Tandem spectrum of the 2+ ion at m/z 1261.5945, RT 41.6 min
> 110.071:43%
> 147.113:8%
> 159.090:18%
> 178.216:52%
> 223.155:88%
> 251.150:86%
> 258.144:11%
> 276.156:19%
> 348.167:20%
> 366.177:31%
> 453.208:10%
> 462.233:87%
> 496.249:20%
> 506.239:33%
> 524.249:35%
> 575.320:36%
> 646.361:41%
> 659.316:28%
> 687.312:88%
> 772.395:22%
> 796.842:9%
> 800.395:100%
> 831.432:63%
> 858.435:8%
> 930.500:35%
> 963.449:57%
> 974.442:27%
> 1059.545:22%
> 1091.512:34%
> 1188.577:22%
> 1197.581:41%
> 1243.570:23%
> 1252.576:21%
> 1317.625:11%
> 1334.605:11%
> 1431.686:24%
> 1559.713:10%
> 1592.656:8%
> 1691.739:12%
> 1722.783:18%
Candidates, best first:
#1 HIDSAYLYQNEEEVGQAIWEK (secure, 99%)
Calculated monoisotopic mass: 2521.1761 Da
Mass error: -0.7 ppm
Intensity explained: 91%
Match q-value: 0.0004
Order not fixed by the main ion series: H1-I2, G15-Q16
Labelled peaks: 110.07 -> imm(H), 147.11 -> y1, 159.09 -> imm(W), 223.16 -> a2, 251.15 -> b2, 258.14 -> y2-H2O, 276.16 -> y2, 348.17 -> b3-H2O, 366.18 -> b3, 453.21 -> b4, 462.23 -> y3, 496.25 -> a5, 506.24 -> b5-H2O, 524.25 -> b5, 575.32 -> y4, 646.36 -> y5, 659.32 -> y11++, 687.31 -> b6, 772.40 -> a7, 796.84 -> b13++, 800.40 -> b7, 831.43 -> y7, 930.50 -> y8, 963.45 -> b8, 974.44 -> b17++, 1059.55 -> y9, 1091.51 -> b9, 1188.58 -> y10, 1252.58 -> parent-H2O++, 1317.63 -> y11, 1334.61 -> b11, 1431.69 -> y12, 1559.71 -> y13, 1592.66 -> b13, 1691.74 -> b14, 1722.78 -> y14

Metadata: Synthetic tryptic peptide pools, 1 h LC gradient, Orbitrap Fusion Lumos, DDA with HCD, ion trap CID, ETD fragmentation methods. Sample conditions: run type: standard; material: synthetic tryptic peptide pool. The peptide ions were fragmented by HCD. Origin: chemical peptide synthesis.